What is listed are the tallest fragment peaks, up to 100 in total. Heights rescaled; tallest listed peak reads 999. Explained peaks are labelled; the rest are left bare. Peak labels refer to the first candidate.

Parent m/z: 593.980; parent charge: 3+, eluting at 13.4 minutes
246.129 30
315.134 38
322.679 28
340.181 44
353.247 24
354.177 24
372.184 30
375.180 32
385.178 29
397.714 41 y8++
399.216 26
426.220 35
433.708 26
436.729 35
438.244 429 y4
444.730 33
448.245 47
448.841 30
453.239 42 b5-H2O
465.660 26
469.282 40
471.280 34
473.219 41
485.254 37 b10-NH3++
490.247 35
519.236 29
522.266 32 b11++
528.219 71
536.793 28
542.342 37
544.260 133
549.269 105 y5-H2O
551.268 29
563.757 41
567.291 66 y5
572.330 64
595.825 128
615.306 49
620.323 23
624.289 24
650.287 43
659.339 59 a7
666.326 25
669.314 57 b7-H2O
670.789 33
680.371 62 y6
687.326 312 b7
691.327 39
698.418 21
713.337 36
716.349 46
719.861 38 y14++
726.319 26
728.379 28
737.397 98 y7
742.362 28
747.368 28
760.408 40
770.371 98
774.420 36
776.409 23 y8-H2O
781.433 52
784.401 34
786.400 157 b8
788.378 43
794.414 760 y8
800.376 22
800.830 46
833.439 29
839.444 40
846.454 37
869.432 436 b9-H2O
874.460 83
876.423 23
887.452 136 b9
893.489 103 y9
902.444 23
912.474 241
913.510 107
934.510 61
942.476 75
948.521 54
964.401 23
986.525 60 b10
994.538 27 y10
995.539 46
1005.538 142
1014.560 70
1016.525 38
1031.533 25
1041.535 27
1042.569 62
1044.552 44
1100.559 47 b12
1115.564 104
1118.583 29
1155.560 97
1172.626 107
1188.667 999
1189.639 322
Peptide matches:
1. VGGKESEVTVGGLEPGHK (99%)
Mods: none
Formula: C76H126N22O27
Calculated mass: 1778.9163 Da
Intensity explained: 39%
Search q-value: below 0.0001
Source protein: Tenascin-X (TNXB, P22105)
Position in protein: 1418-1435
Organism: Homo sapiens

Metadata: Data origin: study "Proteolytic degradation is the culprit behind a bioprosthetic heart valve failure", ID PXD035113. The sample is from Homo sapiens. The study asks which factors drive structural valve deterioration of bioprosthetic heart valves fixed with ethylene glycol diglycidyl ether (EGDE) instead of glutaraldehyde. Proteomes of EGDE-treated bioprosthetic valves explanted because of structural valve deterioration were compared with native aortic valves excised for calcific aortic valve disease. Protein cleavage by trypsin. Instrument = maXis.